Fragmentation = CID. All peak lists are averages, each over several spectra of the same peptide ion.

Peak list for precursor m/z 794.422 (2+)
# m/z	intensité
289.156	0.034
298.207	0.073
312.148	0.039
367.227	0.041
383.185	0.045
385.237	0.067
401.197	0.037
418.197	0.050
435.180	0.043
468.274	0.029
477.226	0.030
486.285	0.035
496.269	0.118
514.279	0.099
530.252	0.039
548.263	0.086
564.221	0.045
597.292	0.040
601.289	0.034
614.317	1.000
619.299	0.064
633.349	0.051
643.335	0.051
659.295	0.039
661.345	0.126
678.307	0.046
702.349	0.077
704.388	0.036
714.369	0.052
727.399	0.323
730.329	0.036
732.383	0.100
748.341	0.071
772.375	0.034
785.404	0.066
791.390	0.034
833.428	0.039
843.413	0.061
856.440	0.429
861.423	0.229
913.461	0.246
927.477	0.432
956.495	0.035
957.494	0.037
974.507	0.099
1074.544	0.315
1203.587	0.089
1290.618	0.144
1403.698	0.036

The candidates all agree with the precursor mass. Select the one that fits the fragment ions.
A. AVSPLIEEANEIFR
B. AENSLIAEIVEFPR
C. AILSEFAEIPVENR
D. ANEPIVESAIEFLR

(C)

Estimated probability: 99%
Annotation: y2 (289.156), y3 (418.197), y5 (614.317), y6 (727.399), y7 (856.440), y8 (927.477), y9 (1074.544), y10 (1203.587), y11 (1290.618), y12 (1403.698), y12^2 (702.349), b3 (298.207), b4 (385.237), b5 (514.279), b6 (661.345), b7 (732.383), b8 (861.423), b9 (974.507), y5-NH3 (597.292), b4-H2O (367.227), b5-H2O (496.269), b6-H2O (643.335), b7-H2O (714.369), b8-H2O (843.413), b9-H2O (956.495), a5 (486.285), a6 (633.349), a7 (704.388), a8 (833.428), precursor-H2O^2 (785.404), SEFA internal (435.180), LSEF internal (477.226), b9-H2O M+1 (957.494)